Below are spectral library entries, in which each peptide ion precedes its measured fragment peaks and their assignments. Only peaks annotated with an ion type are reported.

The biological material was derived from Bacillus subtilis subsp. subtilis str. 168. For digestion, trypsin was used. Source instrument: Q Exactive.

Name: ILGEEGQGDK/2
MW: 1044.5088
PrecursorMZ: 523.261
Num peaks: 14
129.102 430 y1-18
130.086 87 y1-17
147.113 134 y1
169.060 76 internal GE-18
186.088 156 internal GQ
187.071 54 internal GE
199.181 794 a2
227.176 203 b2
319.162 113 y3
504.242 143 y5
633.283 137 y6
762.334 33 y7
819.350 999 y8
932.430 338 y9
Chance of being right: 0.99

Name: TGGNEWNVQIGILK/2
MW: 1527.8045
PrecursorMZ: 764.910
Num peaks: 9
129.102 505 y1-18
130.087 918 y1-17
147.113 832 y1
159.076 666 b2
260.196 568 y2
430.300 604 y4
543.386 532 y5
884.559 584 y8
1070.627 999 y9
Chance of being right: 0.99

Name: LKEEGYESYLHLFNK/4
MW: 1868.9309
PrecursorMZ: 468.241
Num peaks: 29
102.055 191 imm(E)
110.072 171 imm(H)
120.081 116 imm(F)
129.103 541 y1-18
130.087 136 y1-17
136.076 999 imm(Y)
147.113 213 y1
223.108 148 internal SY-28
223.156 44 internal LH-28
242.187 29 b2
244.130 36 y2-17
251.104 62 internal SY
251.150 97 internal LH
261.157 99 y2
298.104 34 internal EEG-18
316.116 31 internal EEG
364.235 34 internal LHL
386.229 88 y6^2
408.224 117 y3
414.216 31 internal YLH
444.212 34 internal KEEG
521.310 119 y4
557.291 37 b5
658.368 275 y5
692.365 103 a6
720.357 36 b6
771.450 120 y6
1021.551 166 y8
1132.585 128 y9-18
Chance of being right: 0.99